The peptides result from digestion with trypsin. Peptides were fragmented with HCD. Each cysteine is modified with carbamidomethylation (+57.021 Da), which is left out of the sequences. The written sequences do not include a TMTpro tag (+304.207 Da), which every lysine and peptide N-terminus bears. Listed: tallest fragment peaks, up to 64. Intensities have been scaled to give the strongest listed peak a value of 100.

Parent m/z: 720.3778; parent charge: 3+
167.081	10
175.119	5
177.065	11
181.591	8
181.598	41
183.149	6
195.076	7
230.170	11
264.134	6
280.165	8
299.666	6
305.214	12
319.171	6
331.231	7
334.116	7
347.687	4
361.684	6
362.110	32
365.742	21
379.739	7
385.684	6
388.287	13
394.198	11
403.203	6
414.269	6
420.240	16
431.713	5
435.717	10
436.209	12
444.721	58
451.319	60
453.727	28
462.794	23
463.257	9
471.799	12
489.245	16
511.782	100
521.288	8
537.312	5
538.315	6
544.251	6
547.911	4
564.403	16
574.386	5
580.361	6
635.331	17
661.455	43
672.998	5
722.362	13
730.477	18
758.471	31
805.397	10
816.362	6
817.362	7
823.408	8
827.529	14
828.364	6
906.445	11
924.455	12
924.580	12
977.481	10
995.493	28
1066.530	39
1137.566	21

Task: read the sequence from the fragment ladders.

For the precursor at m/z 720.3778 in charge state 3+, the neutral mass is 2158.112 Da.

Reading from the C-terminal end, the y series starts at water plus a proton (19.018):
y1 451.319: +432.301 = K(+304.21)
y2 564.403: +113.084 = L/I
y3 661.455: +97.052 = P
What is left from the last y ion to MH+: 1497.66 = a gap that this step does not resolve

b series read N-terminus first; origin at a proton (1.007):
b1 420.240: +419.233 = D with the terminal +304.21
b2 521.288: +101.048 = T
b3 635.331: +114.043 = N
b4 722.362: +87.031 = S
b5 823.408: +101.046 = T
b6 924.455: +101.047 = T
b7 995.493: +71.038 = A
b8 1066.530: +71.037 = A
b9 1137.566: +71.036 = A

Joining the ladders at b 1137.566 and y 661.455: 361.11 = a gap that this step does not resolve

The steps fix DTNSTTAAA(361.11 Da)PLK, where a mass stands for residues that they leave open. Mass does not tell L from I, so L stands for either.

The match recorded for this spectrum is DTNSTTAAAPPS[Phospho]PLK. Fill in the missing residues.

- PPS[Phospho]: calculated 361.104, observed 361.11
The peptide's calculated mass is 2158.117 Da.

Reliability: almost certain
Peak labels: 305.214 is tag ion | 331.231 is y3++ | 362.110 is int. PPS[Phospho] | 365.742 is y4-H3PO4++ | 414.269 is y5-H3PO4++ | 420.240 is b1+ | 451.319 is y1+ | 462.794 is y6-H3PO4++ | 463.257 is y5++ | 511.782 is y6++ | 521.288 is b2+ | 564.403 is y2+ | 635.331 is b3+ | 661.455 is y3+ | 722.362 is b4+ | 730.477 is y4-H3PO4+ | 805.397 is b5-H2O+ | 823.408 is b5+ | 827.529 is y5-H3PO4+ | 906.445 is b6-H2O+ | 924.455 is b6+ | 924.580 is y6-H3PO4+ | 977.481 is b7-H2O+ | 995.493 is b7+ | 1066.530 is b8+ | 1137.566 is b9+